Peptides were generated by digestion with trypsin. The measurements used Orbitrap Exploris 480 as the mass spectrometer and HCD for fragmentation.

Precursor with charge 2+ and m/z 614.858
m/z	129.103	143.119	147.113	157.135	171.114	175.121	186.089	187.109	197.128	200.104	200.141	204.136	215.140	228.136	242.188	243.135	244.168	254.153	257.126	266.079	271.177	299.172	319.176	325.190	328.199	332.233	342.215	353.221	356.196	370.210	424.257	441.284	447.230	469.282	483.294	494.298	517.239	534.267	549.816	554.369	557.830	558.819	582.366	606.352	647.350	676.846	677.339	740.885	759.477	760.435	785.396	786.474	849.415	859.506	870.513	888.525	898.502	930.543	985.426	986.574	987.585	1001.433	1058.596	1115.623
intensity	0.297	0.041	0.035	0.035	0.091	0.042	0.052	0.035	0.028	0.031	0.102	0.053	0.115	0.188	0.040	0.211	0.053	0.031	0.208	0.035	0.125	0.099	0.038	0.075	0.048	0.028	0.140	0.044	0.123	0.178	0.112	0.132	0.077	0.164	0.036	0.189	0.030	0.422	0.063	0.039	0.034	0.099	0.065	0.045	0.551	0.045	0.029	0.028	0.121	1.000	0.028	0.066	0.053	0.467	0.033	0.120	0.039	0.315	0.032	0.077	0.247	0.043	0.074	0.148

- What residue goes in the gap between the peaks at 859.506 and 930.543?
  The peaks are 71.037 apart, matching alanine (A) with residue mass 71.037.

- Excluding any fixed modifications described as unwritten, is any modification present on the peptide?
  No modification to report.

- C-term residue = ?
  Arginine, written R.

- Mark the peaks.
  m/z 175.121: y1+
m/z 319.176: y3+
m/z 447.230: y4+
m/z 534.267: y5+
m/z 647.350: y6+
m/z 760.435: y7+
m/z 859.506: y8+
m/z 930.543: y9+
m/z 1058.596: y11+
m/z 1115.623: y12+
m/z 171.114: b2+
m/z 228.136: b3+
m/z 299.172: b4+
m/z 370.210: b5+
m/z 469.282: b6+
m/z 582.366: b7+
m/z 517.239: y5-NH3+
m/z 143.119: a2+
m/z 200.141: a3+
m/z 271.177: a4+
m/z 342.215: a5+
m/z 441.284: a6+
m/z 554.369: a7+
m/z 606.352: prec-NH3++
m/z 186.089: int GGA
m/z 200.104: int GAA
m/z 257.126: int GGAA

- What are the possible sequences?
  LGGAAVLISQSGR
Probability correct: 99%

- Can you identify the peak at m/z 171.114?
  m/z 171.114 represents b2+, namely the first 2 residues (LG), charge 1+.

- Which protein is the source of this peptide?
  histidine kinase (C3Y92_13130, A0A4P6HLQ6, Solidesulfovibrio carbinolicus), residues 1039 to 1051.

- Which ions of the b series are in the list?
  b2, b3, b4, b5, b6 and b7.